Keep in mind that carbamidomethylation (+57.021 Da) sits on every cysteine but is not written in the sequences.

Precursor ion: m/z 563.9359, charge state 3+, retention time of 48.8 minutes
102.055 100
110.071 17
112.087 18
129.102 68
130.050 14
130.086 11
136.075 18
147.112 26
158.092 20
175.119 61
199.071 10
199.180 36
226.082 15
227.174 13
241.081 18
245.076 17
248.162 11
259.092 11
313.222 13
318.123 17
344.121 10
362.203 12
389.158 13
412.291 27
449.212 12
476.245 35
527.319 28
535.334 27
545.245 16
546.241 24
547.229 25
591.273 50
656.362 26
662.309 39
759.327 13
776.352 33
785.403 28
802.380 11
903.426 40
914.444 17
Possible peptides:
1. KLAVDEEENADNNTK - 99%
Calculated mass: 1688.7853 Da
Error: +0.3 ppm
Share of listed intensity explained: 56%
Backbone bonds with an ion: 12 of 14
Source protein: Transferrin receptor protein 1 (TFRC, P02786)
Protein positions: 39-53
Order not shown by the fragments: K1-A3
Fragment ions: imm E (102.055), y1-H2O (129.102), y1-NH3 (130.086), y1 (147.112), y2 (248.162), b3 (313.222), int DNN (344.121), y3 (362.203), b4 (412.291), b8-NH3²⁺ (449.212), y4 (476.245), b5 (527.319), y5 (591.273), b6 (656.362), y6 (662.309), y7-NH3 (759.327), y7 (776.352), b7 (785.403), b8 (914.444)

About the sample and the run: The biological source of the sample is Homo sapiens. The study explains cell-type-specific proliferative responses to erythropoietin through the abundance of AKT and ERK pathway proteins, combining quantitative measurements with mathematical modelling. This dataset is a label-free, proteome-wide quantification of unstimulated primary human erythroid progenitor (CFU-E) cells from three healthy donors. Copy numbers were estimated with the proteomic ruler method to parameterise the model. Precursors were fragmented using HCD.